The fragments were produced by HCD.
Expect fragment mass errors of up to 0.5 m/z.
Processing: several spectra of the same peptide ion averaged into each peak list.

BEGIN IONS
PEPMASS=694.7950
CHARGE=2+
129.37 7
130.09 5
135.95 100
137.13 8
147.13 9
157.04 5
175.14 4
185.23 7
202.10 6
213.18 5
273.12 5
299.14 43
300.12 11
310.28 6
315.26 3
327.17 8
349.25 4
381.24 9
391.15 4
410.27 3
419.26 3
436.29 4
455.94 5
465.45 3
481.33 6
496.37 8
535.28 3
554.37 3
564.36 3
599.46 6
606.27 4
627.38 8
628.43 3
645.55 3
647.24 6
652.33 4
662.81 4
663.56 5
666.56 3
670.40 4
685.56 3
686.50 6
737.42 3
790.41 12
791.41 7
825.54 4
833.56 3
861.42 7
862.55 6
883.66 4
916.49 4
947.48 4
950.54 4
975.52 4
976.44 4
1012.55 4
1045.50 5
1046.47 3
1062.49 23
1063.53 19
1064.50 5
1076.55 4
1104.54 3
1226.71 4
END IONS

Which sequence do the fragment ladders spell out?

The precursor m/z of 694.7950 at charge 2+ translates to a neutral mass of 1387.575 Da.

y ladder (C-terminus first), start = water + proton (19.018):
y1 147.13: +128.11 = K/Q
y2 310.28: +163.15 = Y
y3 381.24: +70.96 = A
y4 496.37: +115.13 = D
y5 627.38: +131.01 = M
y6 790.41: +163.03 = Y
y7 861.42: +71.01 = A
y8 975.52: +114.10 = N
y9 1062.49: +86.97 = S
Going from the last y ion to the whole peptide (MH+): 326.09 = perhaps Y + Y

That gives (326.09 Da)SNAYMDAY(K/Q); these steps do not settle the rest.

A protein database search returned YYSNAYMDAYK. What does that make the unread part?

326.09 Da is YY, whose residues add up to 326.127.
Calculated mass 1387.575 Da; observed 1387.575 Da.

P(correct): 99%
Matched peaks: y1-NH3 at 130.09, y1 at 147.13, a2 at 299.14, y2 at 310.28, b2 at 327.17, y3 at 381.24, y4 at 496.37, y5 at 627.38, y5 isotope at 628.43, y6 at 790.41, y6 isotope at 791.41, y7 at 861.42, y8 at 975.52, y9-NH3 at 1045.50, y9-NH3 isotope at 1046.47, y9 at 1062.49, y9 isotope at 1063.53